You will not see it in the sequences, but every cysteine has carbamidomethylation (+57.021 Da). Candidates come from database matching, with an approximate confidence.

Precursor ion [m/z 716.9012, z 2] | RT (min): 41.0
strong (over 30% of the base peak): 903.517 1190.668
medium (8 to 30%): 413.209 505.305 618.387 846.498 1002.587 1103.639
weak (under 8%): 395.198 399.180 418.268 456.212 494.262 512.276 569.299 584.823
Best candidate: IESTVGEVLSTIGK (99%)
Formula: C62H109N15O23
Monoisotopic mass: 1431.7821 Da
Error: +4.0 ppm
Cleavages seen: 8 of 13
Measured neutral mass: 1431.788 Da
Residues the ladder does not order: I1-E2, E7-V8, T11-K14
Peaks accounted for: y4 at 418.268, y5 at 505.305, y6 at 618.387, y8 at 846.498, y9 at 903.517, y10 at 1002.587, y11 at 1103.639, y12 at 1190.668, b4-H2O at 413.209, b5-H2O at 512.276, b6-H2O at 569.299

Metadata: Sample species: Arabidopsis thaliana. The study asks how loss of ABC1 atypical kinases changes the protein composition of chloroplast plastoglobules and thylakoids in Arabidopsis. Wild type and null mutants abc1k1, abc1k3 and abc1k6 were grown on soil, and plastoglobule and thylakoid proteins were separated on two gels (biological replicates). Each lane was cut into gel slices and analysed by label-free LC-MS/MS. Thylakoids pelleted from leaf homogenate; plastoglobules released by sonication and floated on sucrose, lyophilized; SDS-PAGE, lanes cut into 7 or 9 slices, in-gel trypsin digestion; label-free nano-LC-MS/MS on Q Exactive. Proteins were digested with trypsin. Data were collected on Q Exactive.